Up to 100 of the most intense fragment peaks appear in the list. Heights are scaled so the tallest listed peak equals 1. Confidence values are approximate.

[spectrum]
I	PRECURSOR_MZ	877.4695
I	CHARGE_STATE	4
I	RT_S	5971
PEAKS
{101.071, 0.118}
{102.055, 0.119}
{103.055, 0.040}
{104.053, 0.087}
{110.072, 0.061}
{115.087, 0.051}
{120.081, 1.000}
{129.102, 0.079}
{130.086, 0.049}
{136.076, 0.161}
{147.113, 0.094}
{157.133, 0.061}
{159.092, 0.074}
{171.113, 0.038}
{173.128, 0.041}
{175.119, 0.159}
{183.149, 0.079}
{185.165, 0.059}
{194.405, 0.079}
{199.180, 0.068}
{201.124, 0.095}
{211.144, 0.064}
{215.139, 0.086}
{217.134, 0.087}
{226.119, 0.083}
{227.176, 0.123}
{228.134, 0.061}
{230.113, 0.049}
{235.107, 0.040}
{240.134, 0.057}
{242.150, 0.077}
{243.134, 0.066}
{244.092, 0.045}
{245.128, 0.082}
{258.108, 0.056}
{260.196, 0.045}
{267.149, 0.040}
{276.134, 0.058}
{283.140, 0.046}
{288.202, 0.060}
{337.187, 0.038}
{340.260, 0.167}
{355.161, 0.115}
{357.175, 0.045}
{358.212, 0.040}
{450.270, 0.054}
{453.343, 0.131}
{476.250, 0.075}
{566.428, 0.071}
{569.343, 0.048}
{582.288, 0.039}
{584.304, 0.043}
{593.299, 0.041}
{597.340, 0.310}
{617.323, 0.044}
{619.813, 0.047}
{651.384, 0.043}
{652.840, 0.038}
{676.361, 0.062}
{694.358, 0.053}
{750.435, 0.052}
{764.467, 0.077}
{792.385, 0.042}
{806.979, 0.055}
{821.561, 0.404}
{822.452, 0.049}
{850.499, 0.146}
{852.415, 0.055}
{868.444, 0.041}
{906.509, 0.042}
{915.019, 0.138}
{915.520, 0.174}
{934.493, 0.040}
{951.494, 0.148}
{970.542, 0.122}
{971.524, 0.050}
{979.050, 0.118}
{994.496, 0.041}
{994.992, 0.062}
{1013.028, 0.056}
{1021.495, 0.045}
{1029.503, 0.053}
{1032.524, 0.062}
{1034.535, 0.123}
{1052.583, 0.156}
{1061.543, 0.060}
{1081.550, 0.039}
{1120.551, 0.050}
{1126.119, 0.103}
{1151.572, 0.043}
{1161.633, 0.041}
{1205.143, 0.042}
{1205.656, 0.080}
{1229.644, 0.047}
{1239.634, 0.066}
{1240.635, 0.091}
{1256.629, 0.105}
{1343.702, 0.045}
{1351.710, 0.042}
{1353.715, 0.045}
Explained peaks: 101.071 imm Q, 102.055 imm E, 110.072 imm H, 120.081 imm F, 173.128 int SL-28, 175.119 y1, 183.149 int LP-28, 199.180 int IL-28, 201.124 int SL, 211.144 int LP, 217.134 a2, 226.119 int PQ, 227.176 int IL, 230.113 int QE-28, 235.107 int FS, 240.134 int PAA, 242.150 int LQ, 245.128 b2, 258.108 int QE, 276.134 int FQ, 288.202 y2, 337.187 int PPAA, 340.260 int ILL, 355.161 int PQE, 450.270 int PPAAL, 453.343 int ILLL, 569.343 a6, 597.340 b6, 750.435 y13^2, 806.979 y14^2, 821.561 y7, 822.452 b8, 850.499 y15^2, 906.509 y16-17^2, 915.019 y16^2, 915.520 y16^2 M+1, 951.494 b9, 970.542 y17-17^2, 979.050 y17^2, 1052.583 y18^2, 1126.119 y19^2, 1161.633 y20^2, 1205.143 y21^2, 1256.629 b12
Top hit: FPPAALPQEFSAFFQESLQNADHLPPILLLR, almost certain, 99%
Modifications: none
Error: +2.6 ppm
Matched intensity: 62%
Backbone bonds with an ion: 16 of 30
From protein: Neurobeachin-like protein 2 (NBEAL2, Q6ZNJ1)
Protein's organism: Homo sapiens
Measured neutral mass: 3505.849 Da
Order taken from the database: F1-P2, P3-L6, P7-Q8, Q19-L24, P25-L29

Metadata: Origin (species): Homo sapiens. The sample: material: saliva; clinical group: healthy; fraction: 4. Cleaved with trypsin. The data were collected using HCD fragmentation.